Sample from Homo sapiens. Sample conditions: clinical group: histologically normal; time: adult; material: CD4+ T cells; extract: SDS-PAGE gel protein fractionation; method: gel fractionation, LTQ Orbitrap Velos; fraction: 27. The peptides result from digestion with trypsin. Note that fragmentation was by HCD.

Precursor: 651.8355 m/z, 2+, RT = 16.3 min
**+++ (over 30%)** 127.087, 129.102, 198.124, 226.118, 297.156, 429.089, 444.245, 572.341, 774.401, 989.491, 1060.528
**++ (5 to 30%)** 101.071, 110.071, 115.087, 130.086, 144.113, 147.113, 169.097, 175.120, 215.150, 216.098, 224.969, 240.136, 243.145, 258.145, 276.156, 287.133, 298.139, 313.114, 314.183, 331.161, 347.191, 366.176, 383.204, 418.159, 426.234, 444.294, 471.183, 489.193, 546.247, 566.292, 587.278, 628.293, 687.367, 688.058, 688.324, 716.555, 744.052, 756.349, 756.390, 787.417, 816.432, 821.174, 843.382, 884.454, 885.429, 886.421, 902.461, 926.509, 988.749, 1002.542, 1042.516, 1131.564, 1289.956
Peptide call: (+43.01)-KAASQSDKPAEK
Posterior probability: 0.98
Modifications: carbamylation on the N-terminus; Precursor error: -0.8 ppm; Explained intensity: 65%; Source protein: Ena/VASP-like protein (EVL, Q9UI08); Observed mass: 1301.656 Da; Residues whose order the peaks leave open: none
Annotation: y_1 = 147.113, y_2 = 276.156, y_3 = 347.191, y_4 = 444.245, y_5 = 572.341, y_6 = 687.367, y_7 = 774.401, y_8 = 902.461, y_9 = 989.491, y_10 = 1060.528, y_11 = 1131.564, y_11²⁺ = 566.292, b_2 = 243.145, b_3 = 314.183, y_1-H2O = 129.102, y_1-NH3 = 130.086, y_2-H2O = 258.145, y_4-H2O = 426.234, y_7-H2O = 756.390, y_8-H2O = 884.454, y_8-NH3 = 885.429, y_10-H2O = 1042.516, b_2-NH3 = 226.118, b_3-NH3 = 297.156, b_4-H2O = 383.204, a_1 = 144.113, a_2 = 215.150, int PA = 169.097, int SQ = 216.098, int ASQ = 287.133, int PAE = 298.139, int SDK = 331.161, int SQSD = 418.159, imm(Q) = 101.071